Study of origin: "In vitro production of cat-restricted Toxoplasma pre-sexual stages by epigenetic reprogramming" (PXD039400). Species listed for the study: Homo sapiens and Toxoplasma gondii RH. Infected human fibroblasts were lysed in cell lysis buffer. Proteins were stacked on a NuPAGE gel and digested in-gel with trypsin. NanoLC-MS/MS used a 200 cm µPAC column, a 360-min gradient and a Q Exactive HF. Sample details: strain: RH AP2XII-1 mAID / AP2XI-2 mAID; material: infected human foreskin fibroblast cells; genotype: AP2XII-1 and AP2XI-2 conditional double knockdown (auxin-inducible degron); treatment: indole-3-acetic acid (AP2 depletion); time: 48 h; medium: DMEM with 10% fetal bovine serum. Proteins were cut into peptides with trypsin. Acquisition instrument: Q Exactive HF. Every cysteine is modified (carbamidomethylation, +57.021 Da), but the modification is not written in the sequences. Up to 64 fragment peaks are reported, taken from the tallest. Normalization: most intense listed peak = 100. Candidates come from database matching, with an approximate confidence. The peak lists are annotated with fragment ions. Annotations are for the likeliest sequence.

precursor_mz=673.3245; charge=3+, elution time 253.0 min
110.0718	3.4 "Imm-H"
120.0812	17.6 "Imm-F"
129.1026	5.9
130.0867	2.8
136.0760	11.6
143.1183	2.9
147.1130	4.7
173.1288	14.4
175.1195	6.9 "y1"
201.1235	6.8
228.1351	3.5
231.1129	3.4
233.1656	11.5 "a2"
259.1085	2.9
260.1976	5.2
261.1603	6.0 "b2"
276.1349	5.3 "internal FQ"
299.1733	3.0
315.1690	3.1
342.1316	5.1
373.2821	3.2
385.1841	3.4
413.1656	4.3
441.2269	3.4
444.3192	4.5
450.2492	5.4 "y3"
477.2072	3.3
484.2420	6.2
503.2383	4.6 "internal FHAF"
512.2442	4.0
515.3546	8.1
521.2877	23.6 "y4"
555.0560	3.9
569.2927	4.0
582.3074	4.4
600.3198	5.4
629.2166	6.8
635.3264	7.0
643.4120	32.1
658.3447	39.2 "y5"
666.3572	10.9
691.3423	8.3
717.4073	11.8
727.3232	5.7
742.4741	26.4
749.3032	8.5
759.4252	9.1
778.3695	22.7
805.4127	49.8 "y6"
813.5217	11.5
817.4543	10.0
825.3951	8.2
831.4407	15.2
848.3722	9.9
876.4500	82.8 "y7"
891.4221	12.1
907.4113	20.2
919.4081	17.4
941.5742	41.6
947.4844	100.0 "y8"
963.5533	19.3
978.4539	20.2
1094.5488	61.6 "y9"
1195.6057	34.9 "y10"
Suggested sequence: IFQFGDDTFAAFHAFQR
Certainty: 0.99
Formula: C96H128N24O25
Theoretical neutral mass: 2016.9482 Da
Precursor error: +1.7 ppm
Matched intensity: 49%
Backbone bonds with an ion: 10 of 16
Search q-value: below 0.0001
Source protein: Bestrophin (BN1205_010820, B9QI90)
Protein positions: 650-666
Organism: Toxoplasma gondii